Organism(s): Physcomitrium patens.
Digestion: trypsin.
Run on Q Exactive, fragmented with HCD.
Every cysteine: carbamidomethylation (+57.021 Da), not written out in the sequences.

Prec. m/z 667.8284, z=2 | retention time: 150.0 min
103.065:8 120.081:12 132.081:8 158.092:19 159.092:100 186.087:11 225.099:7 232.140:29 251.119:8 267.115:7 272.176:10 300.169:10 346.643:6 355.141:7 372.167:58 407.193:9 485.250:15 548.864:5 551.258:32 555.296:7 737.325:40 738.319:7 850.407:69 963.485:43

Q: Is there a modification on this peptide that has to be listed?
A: Modifications to report: none.

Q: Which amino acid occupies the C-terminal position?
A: Arginine, written R.

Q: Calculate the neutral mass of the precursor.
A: The value is 1333.642 Da, the product of (m/z − 1.00728) and 2.

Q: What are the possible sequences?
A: NAWIIADGFDGR
Reliability: firm

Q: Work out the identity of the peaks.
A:
232.140: y2
551.258: y5
737.325: y7
850.407: y8
963.485: y9
186.087: b2
372.167: b3
485.250: b4
355.141: b3-NH3
158.092: a2
272.176: internal WI-CO
300.169: internal WI
120.081: imm F
159.092: imm W

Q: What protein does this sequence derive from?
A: Rhodanese domain-containing protein (LOC112279044, A0A2K1L285), residues 352 to 363.

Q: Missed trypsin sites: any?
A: Missed sites: 0.

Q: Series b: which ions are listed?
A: b2, b3 and b4.

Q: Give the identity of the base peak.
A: m/z: 159.092 | Ion: imm W | Description: the immonium ion of tryptophan